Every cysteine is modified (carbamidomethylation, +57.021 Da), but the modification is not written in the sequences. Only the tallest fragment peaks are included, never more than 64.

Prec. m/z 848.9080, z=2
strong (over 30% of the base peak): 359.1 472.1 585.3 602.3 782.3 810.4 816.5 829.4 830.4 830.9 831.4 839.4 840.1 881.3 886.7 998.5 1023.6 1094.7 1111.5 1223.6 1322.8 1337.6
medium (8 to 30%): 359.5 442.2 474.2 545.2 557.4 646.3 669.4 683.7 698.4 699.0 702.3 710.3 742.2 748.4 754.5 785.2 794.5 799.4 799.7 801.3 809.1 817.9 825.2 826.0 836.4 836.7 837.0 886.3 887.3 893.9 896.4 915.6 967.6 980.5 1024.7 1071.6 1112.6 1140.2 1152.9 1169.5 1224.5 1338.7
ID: FGAVVENVVFEDESR, highly likely, 90%
Modified residues: none
Intensity explained: 26%
Bond coverage: 6 of 14
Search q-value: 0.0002
Peak annotations: 474.2 (b5); 585.3 (b6-H2O); 782.3 (y6); 799.4 (b8-NH3); 816.5 (b8); 840.1 (p-H2O(2+)); 881.3 (y7); 915.6 (b9); 980.5 (y8); 1094.7 (y9); 1223.6 (y10); 1224.5 (y10 13C); 1322.8 (y11)

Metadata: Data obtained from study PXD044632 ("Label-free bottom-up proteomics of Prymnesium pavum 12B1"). Organism(s): Prymnesium parvum. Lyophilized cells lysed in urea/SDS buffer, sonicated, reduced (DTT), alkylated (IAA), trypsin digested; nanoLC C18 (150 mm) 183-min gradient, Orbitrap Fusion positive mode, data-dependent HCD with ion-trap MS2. The sample: strain: 12B1; material: lyophilized cell pellet; extract: tryptic peptides (urea/SDS lysate). Proteolysis was carried out with trypsin. Note that the data were acquired on Orbitrap Fusion with CID fragmentation. Fragment tolerance: 0.5 m/z.